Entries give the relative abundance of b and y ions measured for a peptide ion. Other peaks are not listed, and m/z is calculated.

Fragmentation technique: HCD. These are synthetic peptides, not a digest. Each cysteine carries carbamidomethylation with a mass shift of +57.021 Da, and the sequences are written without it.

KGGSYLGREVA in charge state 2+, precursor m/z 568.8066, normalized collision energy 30
186.124	12	b2
189.123	2	y2
243.145	2	b3
330.177	5	b4
404.222	2	y7++
410.227	5	b8++
474.267	3	y4
474.749	18	b9++
476.248	2	y9++
524.283	39	b10++
531.289	33	y5
606.325	9	b6
644.373	21	y6
663.346	2	b7
807.436	17	y7
894.468	10	y8
948.490	2	b9
951.489	28	y9
1008.511	100	y10

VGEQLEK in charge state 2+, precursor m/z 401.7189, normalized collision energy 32
147.113	12	y1
157.097	11	b2
276.155	16	y2
286.140	2	b3
389.239	17	y3
414.198	1	b4
517.298	11	y4
646.341	13	y5
703.362	100	y6

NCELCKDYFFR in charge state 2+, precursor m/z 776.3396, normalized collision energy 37
175.119	37	y1
275.081	67	b2
322.187	16	y2
403.170	9	b6++
404.123	43	b3
438.224	4	y6++
469.256	21	y3
517.208	4	b4
518.239	13	y7++
574.781	3	y8++
632.319	100	y4
639.303	3	y9++
719.318	7	y10++
747.346	56	y5
875.441	37	y6
920.360	3	b7
1035.472	67	y7
1083.423	1	b8
1148.556	41	y8
1277.598	26	y9
1437.629	1	y10

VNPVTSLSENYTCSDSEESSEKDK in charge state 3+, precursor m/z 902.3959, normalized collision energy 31
147.113	20	y1
214.119	100	b2
262.140	21	y2
311.171	31	b3
390.235	19	y3
410.240	8	b4
519.277	12	y4
519.733	12	y9++
606.309	36	y5
693.341	47	y6
700.778	18	y12++
822.384	31	y7
832.833	8	y14++
889.855	18	y15++
951.427	15	y8
954.376	10	y16++
997.892	40	y17++
1038.459	44	y9
1054.434	22	y18++
1097.950	23	y19++
1148.474	58	y20++
1153.485	30	y10
1198.008	9	y21++
1222.524	8	b22++
1240.518	44	y11
1246.535	31	y22++
1400.548	45	y12
1501.596	52	y13
1664.659	15	y14
1778.702	15	y15

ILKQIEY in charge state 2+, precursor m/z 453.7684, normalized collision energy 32
182.081	100	y1
227.175	69	b2
311.124	2	y2
355.270	8	b3
483.329	31	b4
596.413	7	b5
680.361	87	y5
725.456	10	b6
793.445	29	y6

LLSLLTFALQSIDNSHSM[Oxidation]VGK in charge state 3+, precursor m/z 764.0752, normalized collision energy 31
147.113	6	y1
204.134	33	y2
227.175	100	b2
303.203	12	y3
314.207	91	b3
427.292	27	b4
450.238	8	y4
537.270	25	y5
540.376	4	b5
552.261	3	y10++
595.777	9	y11++
641.423	4	b6
659.806	10	y12++
674.329	18	y6
716.348	28	y13++
751.867	24	y14++
761.361	14	y7
825.401	23	y15++
875.404	24	y8
875.925	45	y16++
932.467	31	y17++
989.009	6	y18++
990.431	48	y9
1032.525	24	y19++
1103.515	27	y10
1190.547	69	y11
1318.606	28	y12
1431.690	21	y13
1502.727	16	y14
1649.795	5	y15

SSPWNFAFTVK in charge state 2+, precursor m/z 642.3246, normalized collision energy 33
147.113	13	y1
175.071	9	b2
246.181	7	y2
347.229	10	y3
494.297	10	y4
506.766	1	y8++
555.293	100	y9++
565.334	13	y5
598.809	3	y10++
712.403	18	y6
826.446	55	y7
1012.525	34	y8
1109.578	14	y9